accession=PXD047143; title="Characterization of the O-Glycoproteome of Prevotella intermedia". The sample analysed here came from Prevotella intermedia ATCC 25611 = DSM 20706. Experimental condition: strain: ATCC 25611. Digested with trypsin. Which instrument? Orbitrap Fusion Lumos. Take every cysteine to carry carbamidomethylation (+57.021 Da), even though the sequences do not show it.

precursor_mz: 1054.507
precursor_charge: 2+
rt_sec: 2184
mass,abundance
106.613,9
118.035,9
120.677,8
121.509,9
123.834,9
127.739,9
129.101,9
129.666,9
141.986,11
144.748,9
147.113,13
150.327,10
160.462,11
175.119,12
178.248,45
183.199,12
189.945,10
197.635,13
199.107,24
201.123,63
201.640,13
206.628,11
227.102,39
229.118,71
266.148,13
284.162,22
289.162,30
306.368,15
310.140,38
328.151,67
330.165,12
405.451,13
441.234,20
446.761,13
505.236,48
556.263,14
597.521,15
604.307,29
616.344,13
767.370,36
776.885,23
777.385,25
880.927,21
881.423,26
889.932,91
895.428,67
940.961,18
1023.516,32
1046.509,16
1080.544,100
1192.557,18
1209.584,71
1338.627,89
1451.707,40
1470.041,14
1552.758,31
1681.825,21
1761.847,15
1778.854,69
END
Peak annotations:
175.119 y1
289.162 y2
505.236 y4
604.307 y5
767.370 y6
895.428 y7
1023.516 y8
1080.544 y9
1209.584 y10
1338.627 y11
1451.707 y12
1552.758 y13
776.885 y13++
1778.854 y15
889.932 y15++
229.118 b2
330.165 b3
556.263 b5
1192.557 y10-NH3
880.927 y15-H2O++
881.423 b8-H2O
201.123 a2
199.107 internal TP
227.102 internal PE
310.140 internal TPE-H2O
328.151 internal TPE
441.234 internal LTPE
777.385 y13++ 13C
Top hit: DLTPETLEEGKQYVSENR
Confidence: 99%
Modified residues: none | Elemental formula: C89H142N24O35 | Calculated mass: 2107.0069 Da | Intensity explained: 74% | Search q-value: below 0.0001 | Order not fixed by the main ion series: D1-L2, P4-E5, S15-E16